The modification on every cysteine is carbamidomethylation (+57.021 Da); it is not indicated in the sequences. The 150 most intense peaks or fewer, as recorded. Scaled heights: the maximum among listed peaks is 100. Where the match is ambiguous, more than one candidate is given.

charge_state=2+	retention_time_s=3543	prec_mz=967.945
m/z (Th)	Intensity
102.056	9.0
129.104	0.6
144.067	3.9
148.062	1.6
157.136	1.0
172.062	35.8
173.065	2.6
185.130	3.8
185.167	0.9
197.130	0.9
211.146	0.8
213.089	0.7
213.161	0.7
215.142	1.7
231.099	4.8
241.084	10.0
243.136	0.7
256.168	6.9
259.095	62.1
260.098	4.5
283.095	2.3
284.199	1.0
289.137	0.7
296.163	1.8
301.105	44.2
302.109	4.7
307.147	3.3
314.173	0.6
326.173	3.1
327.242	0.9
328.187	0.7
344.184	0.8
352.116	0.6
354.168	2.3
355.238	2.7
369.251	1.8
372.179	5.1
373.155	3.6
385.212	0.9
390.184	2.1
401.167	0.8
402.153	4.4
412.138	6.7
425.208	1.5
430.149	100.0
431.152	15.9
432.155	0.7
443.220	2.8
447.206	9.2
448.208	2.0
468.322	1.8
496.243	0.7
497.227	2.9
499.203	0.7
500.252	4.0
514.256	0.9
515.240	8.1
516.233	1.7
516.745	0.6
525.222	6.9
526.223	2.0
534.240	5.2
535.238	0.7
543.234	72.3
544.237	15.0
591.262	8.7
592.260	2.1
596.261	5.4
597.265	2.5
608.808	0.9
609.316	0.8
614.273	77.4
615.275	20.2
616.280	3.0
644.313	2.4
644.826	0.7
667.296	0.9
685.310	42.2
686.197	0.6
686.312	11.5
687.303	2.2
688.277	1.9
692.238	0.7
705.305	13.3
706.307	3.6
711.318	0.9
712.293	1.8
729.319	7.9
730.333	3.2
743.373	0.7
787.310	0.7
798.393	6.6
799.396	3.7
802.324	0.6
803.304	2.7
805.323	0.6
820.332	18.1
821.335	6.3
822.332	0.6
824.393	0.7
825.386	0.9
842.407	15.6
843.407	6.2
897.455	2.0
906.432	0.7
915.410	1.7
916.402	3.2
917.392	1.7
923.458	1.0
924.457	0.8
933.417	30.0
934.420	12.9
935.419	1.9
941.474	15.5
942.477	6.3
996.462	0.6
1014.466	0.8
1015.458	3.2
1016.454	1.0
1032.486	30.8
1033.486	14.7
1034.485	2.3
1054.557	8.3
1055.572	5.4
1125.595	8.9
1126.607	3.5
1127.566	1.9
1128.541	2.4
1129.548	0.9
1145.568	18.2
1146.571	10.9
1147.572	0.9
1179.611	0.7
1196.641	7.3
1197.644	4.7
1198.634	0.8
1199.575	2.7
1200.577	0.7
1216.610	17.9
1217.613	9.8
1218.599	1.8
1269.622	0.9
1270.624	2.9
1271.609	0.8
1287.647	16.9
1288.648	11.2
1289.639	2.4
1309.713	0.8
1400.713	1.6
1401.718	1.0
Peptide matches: no peptide assigned

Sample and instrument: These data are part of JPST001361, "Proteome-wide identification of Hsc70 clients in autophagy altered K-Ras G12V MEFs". The origin of the sample is Mus musculus. Sample conditions: strain: mouse embryonic fibroblasts, K-Ras G12V; material: cells; extract: Hsc70 co-immunoprecipitation. Digest: trypsin. Data were collected on Q Exactive.